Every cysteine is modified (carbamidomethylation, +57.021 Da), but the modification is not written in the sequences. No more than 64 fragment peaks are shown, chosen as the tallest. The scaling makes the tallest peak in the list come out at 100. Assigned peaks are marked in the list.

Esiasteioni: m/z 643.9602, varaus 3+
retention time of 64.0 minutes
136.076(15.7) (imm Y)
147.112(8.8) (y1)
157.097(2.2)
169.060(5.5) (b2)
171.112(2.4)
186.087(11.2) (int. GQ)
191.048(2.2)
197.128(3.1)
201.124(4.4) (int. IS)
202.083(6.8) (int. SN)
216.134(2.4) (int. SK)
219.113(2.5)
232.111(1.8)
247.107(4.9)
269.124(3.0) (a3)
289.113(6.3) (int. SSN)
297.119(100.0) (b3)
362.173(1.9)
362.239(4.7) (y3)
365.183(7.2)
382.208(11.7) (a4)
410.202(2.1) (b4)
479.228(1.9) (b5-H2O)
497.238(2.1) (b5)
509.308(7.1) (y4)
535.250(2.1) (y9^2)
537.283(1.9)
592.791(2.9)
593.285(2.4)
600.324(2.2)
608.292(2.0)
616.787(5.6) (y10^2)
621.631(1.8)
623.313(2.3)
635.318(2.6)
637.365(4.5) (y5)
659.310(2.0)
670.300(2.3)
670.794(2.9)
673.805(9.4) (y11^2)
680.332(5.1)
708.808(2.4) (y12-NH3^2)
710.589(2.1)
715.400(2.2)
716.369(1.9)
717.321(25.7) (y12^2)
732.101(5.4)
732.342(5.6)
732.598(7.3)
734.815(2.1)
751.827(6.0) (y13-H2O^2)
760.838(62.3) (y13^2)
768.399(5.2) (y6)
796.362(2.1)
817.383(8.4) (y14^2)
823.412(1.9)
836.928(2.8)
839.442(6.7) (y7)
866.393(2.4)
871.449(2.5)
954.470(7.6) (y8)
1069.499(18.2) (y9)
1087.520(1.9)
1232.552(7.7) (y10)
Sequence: [Gln->pyro-Glu]-QGQISSNYDDAMQFSKK
Reliability: 99%
Mods: cyclisation to pyroglutamate on the N-terminus
Calculated monoisotopic mass: 1928.8574 Da
Mass error: +0.7 ppm
Protein: Zinc finger protein 281 (ZNF281, Q9Y2X9)
Location: 524-540

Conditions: Source organism: Homo sapiens. The sample was digested using trypsin. For these spectra the fragmentation method was HCD.